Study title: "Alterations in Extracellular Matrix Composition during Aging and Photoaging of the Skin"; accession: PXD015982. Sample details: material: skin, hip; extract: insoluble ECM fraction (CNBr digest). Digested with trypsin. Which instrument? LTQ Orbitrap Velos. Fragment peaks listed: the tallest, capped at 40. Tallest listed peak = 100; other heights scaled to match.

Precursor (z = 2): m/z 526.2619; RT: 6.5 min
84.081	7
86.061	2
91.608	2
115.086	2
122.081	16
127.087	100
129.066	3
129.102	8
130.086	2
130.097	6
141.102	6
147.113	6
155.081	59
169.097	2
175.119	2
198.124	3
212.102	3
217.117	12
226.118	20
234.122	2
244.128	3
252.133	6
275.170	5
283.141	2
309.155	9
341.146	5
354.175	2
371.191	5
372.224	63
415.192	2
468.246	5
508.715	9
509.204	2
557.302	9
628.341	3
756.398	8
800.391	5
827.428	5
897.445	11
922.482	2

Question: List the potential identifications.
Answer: GPPGADGQPGAK, 99%

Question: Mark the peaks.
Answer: 127.087 is a2, 372.224 is y4, 155.081 is b2, 226.118 is QP internal, 897.445 is y10, 557.302 is y6, 309.155 is b4, 129.102 is y1-H2O, 84.081 is K-NH3 immonium, 147.113 is y1, 252.133 is b3, 341.146 is PGAD internal, 275.170 is y3, 800.391 is y9, 129.066 is GA internal, 198.124 is QP-CO internal, 234.122 is b3-H2O, 130.086 is y1-NH3, 283.141 is GQP internal, 354.175 is QPGA internal

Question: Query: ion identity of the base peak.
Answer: The signal at m/z 127.087 is annotated a2: the first 2 residues (GP), charge 1+, minus CO.